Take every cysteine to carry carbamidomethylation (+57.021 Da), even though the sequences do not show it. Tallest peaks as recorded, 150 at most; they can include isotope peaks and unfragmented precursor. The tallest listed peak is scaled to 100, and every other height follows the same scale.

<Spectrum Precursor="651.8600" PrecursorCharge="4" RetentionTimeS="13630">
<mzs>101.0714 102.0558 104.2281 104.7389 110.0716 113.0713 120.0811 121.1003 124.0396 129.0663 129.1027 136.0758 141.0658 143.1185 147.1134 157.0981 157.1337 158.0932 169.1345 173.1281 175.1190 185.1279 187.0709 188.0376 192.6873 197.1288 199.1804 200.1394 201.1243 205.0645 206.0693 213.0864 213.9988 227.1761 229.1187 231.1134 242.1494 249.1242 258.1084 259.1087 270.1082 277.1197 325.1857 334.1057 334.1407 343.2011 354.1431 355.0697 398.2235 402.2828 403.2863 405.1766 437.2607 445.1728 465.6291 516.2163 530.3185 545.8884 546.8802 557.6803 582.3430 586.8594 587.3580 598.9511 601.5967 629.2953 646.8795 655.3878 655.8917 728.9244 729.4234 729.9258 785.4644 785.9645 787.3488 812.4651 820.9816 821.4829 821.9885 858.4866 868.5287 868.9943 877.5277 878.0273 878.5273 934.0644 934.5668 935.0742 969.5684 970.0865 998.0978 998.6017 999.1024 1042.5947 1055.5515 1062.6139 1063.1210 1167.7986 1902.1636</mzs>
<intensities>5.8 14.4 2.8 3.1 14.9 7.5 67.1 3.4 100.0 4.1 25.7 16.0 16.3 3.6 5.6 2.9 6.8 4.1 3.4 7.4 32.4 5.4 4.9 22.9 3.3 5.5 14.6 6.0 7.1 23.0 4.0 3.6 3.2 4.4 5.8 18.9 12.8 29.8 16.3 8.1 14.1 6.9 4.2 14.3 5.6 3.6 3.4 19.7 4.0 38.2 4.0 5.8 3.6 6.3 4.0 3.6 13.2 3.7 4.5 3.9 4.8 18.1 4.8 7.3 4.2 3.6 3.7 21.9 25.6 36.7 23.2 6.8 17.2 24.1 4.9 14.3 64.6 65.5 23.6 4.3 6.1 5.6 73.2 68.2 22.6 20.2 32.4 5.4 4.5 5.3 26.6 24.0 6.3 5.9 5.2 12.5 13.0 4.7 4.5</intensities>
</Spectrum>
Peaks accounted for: [(175.1190, "y1+"), (402.2828, "y3+"), (530.3185, "y9++"), (586.8594, "y10++"), (655.3878, "y11++"), (437.2607, "y11+++"), (728.9244, "y12++"), (785.4644, "y13++"), (820.9816, "y14++"), (877.5277, "y15++"), (934.0644, "y16++"), (998.0978, "y18++"), (1062.6139, "y19++"), (205.0645, "b2+"), (334.1057, "b3+"), (158.0932, "y1-NH3+"), (858.4866, "y7-NH3+"), (1042.5947, "y9-NH3+"), (646.8795, "y11-NH3++"), (812.4651, "y14-NH3++"), (868.5287, "y15-H2O++"), (141.0658, "b2-CH4SO+"), (270.1082, "b3-CH4SO+"), (101.0714, "internal-GA-CO"), (129.0663, "internal-GA"), (157.1337, "internal-AI-CO"), (185.1279, "internal-AI"), (187.0709, "internal-EG"), (199.1804, "internal-II-CO"), (227.1761, "internal-II"), (242.1494, "internal-GAI"), (249.1242, "internal-EF-CO"), (258.1084, "internal-EGA"), (259.1087, "internal-EF-H2O"), (277.1197, "internal-EF"), (334.1407, "internal-FEG"), (405.1766, "internal-FEGA"), (102.0558, "immonium E"), (110.0716, "immonium H"), (120.0811, "immonium F"), (206.0693, "b2+ isotope"), (403.2863, "y3+ isotope"), (587.3580, "y10++ isotope"), (655.8917, "y11++ isotope"), (729.4234, "y12++ isotope"), (729.9258, "y12++ 2nd isotope"), (785.9645, "y13++ isotope"), (821.4829, "y14++ isotope"), (821.9885, "y14++ 2nd isotope"), (878.0273, "y15++ isotope"), (878.5273, "y15++ 2nd isotope"), (934.5668, "y16++ isotope"), (935.0742, "y16++ 2nd isotope"), (998.6017, "y18++ isotope"), (999.1024, "y18++ 2nd isotope"), (1063.1210, "y19++ isotope")]
Shortlist:
* GM(+15.99)EFEGAIIALFHLLATRTDKVR 90%
PTMs: oxidation on M2
Precursor mass error: +8.3 ppm
Bonds covered: 14 of 22
Protein's organism: Homo sapiens
Order not fixed by the main ion series: G1-M2, G6-A7, L15-D20, K21-V22

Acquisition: Derived from Homo sapiens. The sample: material: primary fibroblasts; treatment: untreated control; extract: nuclear protein fraction; method: LC-MS/MS Q Exactive, data-dependent, label-free. The peptides come from proteins digested with trypsin. Precursor fragmentation: HCD.